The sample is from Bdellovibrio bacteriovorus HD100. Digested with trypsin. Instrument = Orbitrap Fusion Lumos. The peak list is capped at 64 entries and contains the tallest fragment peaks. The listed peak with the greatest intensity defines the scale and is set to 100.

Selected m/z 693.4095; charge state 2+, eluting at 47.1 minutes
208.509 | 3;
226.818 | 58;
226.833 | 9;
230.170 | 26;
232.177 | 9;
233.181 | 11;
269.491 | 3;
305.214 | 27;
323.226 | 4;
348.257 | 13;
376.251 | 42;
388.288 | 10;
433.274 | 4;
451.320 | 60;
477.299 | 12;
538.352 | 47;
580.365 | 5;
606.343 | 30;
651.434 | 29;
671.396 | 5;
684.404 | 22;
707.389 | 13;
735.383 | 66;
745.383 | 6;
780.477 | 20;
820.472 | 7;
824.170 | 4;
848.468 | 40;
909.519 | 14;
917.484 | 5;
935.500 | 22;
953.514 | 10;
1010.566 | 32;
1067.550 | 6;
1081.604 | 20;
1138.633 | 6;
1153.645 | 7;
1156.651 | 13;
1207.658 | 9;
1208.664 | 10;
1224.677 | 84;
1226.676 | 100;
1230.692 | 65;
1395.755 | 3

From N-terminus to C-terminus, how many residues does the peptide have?
A total of 7 residues.

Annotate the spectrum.
451.320 -> y1 +K[+304.2071] | 538.352 -> y2 +S | 651.434 -> y3 +L | 780.477 -> y4 +E | 909.519 -> y5 +E | 1010.566 -> y6 +T | 376.251 -> b1 +[+304.2071]-A | 477.299 -> b2 +T | 606.343 -> b3 +E | 735.383 -> b4 +E | 848.468 -> b5 +L | 935.500 -> b6 +S | 917.484 -> b6-H2O | 348.257 -> a1 | 707.389 -> a4 | 820.472 -> a5 | 684.404 -> prec-H2O^2 | 305.214 -> whole tag

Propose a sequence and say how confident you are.
[+304.2071]-ATEELSK[+304.2071] (prob. 99%)

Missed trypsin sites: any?
No, none.

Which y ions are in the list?
y1, y2, y3, y4, y5 and y6.